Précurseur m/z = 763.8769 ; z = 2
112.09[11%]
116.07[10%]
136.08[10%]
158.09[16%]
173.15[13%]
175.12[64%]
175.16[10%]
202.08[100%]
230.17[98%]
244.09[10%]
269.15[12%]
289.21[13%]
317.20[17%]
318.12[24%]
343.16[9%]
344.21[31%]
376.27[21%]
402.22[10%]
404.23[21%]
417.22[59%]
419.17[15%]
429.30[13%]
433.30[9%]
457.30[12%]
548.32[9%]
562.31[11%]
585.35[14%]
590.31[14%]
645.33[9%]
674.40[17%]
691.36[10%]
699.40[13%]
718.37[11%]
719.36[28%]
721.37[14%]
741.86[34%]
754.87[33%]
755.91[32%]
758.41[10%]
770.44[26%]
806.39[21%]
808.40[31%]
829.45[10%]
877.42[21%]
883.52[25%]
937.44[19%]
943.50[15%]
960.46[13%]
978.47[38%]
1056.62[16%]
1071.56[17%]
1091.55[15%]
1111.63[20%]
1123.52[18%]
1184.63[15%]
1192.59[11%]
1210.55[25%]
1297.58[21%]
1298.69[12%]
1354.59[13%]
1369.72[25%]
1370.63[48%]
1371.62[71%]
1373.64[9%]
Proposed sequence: (tmt)-SSWESATLTC(cam)R 0.99
Mods: a TMT 6/10/11-plex tag on the N-terminus and carbamidomethylation on C10
Chemical formula: C61[13C]4H104N17[15N]O22S
Calculated monoisotopic mass: 1525.7398 Da
Mass error: -0.4 ppm
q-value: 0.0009
Protein: Oleate hydratase (EU348_03940, A0A411DJC5)
Observed mass: 1525.739 Da
Residues whose order the peaks leave open: T9-C10
Fragment annotation:
112.09[11%] "Imm-R-NH3"
116.07[10%] "unknown"
136.08[10%] "unknown"
158.09[16%] "y1-NH3"
173.15[13%] "unknown"
175.12[64%] "y1"
175.16[10%] "unknown"
202.08[100%] "unknown"
230.17[98%] "intact tag"
244.09[10%] "unknown"
269.15[12%] "unknown"
289.21[13%] "a1"
317.20[17%] "b1"
318.12[24%] "y2-NH3"
343.16[9%] "unknown"
344.21[31%] "unknown"
376.27[21%] "unknown"
402.22[10%] "unknown"
404.23[21%] "b2"
417.22[59%] "unknown"
419.17[15%] "y3-NH3"
429.30[13%] "unknown"
433.30[9%] "unknown"
457.30[12%] "unknown"
548.32[9%] "unknown"
562.31[11%] "a3"
585.35[14%] "unknown"
590.31[14%] "b3"
645.33[9%] "unknown"
674.40[17%] "unknown"
691.36[10%] "a4"
699.40[13%] "unknown"
718.37[11%] "unknown"
719.36[28%] "b4"
721.37[14%] "y6"
741.86[34%] "unknown"
754.87[33%] "precursor-H2O(2+)"
755.91[32%] "unknown"
758.41[10%] "unknown"
770.44[26%] "unknown"
806.39[21%] "b5"
808.40[31%] "y7"
829.45[10%] "unknown"
877.42[21%] "b6"
883.52[25%] "unknown"
937.44[19%] "y8"
943.50[15%] "unknown"
960.46[13%] "b7-H2O"
978.47[38%] "b7"
1056.62[16%] "unknown"
1071.56[17%] "unknown"
1091.55[15%] "b8"
1111.63[20%] "unknown"
1123.52[18%] "y9"
1184.63[15%] "unknown"
1192.59[11%] "unknown"
1210.55[25%] "y10"
1297.58[21%] "unknown"
1298.69[12%] "unknown"
1354.59[13%] "unknown"
1369.72[25%] "unknown"
1370.63[48%] "unknown"
1371.62[71%] "unknown"
1373.64[9%] "unknown"

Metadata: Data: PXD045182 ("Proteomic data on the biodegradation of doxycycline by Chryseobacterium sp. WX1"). Species: Chryseobacterium sp. P567. Sample conditions: strain: WX1; material: cells; time: 24 h; medium: doxycycline degradation medium. Protease for the digest: trypsin. Fragmentation by HCD; spectra measured on Orbitrap Exploris 480.